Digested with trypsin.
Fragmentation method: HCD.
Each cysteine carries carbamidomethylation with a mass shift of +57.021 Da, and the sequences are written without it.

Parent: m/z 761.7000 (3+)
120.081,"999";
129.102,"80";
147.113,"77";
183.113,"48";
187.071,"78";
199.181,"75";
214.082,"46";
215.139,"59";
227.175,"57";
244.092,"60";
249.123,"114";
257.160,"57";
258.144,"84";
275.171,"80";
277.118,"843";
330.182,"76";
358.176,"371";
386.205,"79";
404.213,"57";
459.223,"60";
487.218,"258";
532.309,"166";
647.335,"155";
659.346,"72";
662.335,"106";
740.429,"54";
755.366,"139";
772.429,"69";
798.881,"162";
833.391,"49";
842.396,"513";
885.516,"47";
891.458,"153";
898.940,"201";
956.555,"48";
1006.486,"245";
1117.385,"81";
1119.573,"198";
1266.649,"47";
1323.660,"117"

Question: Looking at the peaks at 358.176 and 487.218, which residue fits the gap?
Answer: The separation is 129.042, consistent with glutamate (E) at residue mass 129.043.

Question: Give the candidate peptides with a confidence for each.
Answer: [Gln->pyro-Glu]-QVFEISSGEGFLDMIDKEQK (firm)

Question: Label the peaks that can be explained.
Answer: y1 = 147.113, y2 = 275.171, y3 = 404.213, y4 = 532.309, y5 = 647.335, y7 = 891.458, y8 = 1006.486, y9 = 1119.573, y10 = 1266.649, y11 = 1323.660, y11²⁺ = 662.335, y13²⁺ = 755.366, y14²⁺ = 798.881, y15²⁺ = 842.396, y16²⁺ = 898.940, b3 = 358.176, b4 = 487.218, y1-H2O = 129.102, y2-H2O = 257.160, y2-NH3 = 258.144, y3-H2O = 386.205, y15-H2O²⁺ = 833.391, a2 = 183.113, a3 = 330.182, a4 = 459.223, int. GE = 187.071, int. GEG = 244.092, int. FE-CO = 249.123, int. FE = 277.118, imm F = 120.081

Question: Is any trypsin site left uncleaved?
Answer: 1, on the C-terminal side of K17.

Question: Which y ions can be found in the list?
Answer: y1, y2, y3, y4, y5, y7, y8, y9, y10, y11, y13, y14, y15 and y16.

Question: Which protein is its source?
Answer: Phosducin-like protein (PDCL, Q13371), residues 160 to 179.

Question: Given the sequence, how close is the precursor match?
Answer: The calculated m/z comes out at 761.6998, for an error of +0.2 ppm.